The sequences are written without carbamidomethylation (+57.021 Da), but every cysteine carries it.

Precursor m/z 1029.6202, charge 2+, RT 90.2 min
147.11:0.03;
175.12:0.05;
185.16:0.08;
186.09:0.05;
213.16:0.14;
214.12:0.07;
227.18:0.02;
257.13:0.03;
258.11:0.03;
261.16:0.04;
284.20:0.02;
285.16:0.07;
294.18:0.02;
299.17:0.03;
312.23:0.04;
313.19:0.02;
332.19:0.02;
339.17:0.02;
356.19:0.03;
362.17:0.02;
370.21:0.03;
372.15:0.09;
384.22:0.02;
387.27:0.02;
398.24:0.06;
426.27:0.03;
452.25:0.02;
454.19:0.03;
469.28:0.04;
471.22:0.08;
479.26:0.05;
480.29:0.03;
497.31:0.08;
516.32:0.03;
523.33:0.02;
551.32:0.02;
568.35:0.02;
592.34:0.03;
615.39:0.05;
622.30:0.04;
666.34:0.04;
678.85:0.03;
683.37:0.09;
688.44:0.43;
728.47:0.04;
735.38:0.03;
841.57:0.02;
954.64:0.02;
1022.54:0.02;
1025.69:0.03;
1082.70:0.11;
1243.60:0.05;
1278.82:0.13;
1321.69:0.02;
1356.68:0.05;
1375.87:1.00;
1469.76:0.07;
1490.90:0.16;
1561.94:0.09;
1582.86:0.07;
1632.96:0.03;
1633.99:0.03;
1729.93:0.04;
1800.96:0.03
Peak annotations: 175.12: y1 +R; 387.27: y3 +IV; 516.32: y4 +E; 615.39: y5 +V; 728.47: y6 +I; 954.64: y8 +LL; 1082.70: y10 +GA; 1278.82: y12 +PV; 1375.87: y13 +P; 688.44: y13++; 1490.90: y14 +D; 1561.94: y15 +A; 1632.96: y16 +A; 213.16: b2 +LV; 312.23: b3 +V; 426.27: b4 +N; 497.31: b5 +A; 568.35: b6 +A; 683.37: b7 +D; 480.29: b5-NH3; 551.32: b6-NH3; 666.34: b7-NH3; 185.16: a2; 186.09: NA internal; 214.12: VN internal; 227.18: LL internal; 257.13: NAA internal; 258.11: AAD internal; 285.16: VNA internal; 294.18: PPV internal; 313.19: VVN internal; 372.15: NAAD internal; 384.22: VVNA internal
Top candidate: LVVNAADPPVGALLIVEIVR
Confidence in the match: almost certain, 99%
Chemical formula: C95H164N24O26
Mass error: +0.5 ppm
Share of listed intensity explained: 74%
Bonds covered: 14 of 19
Protein's organism: Nasonia vitripennis
Measured neutral mass: 2057.226 Da
Residues whose order the peaks leave open: L1-V2, P9-V10, G11-A12, I18-V19

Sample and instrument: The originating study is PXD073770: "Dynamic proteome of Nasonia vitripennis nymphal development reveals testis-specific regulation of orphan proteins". The material is from Nasonia vitripennis. Protease: trypsin. Spectra from Q Exactive HF.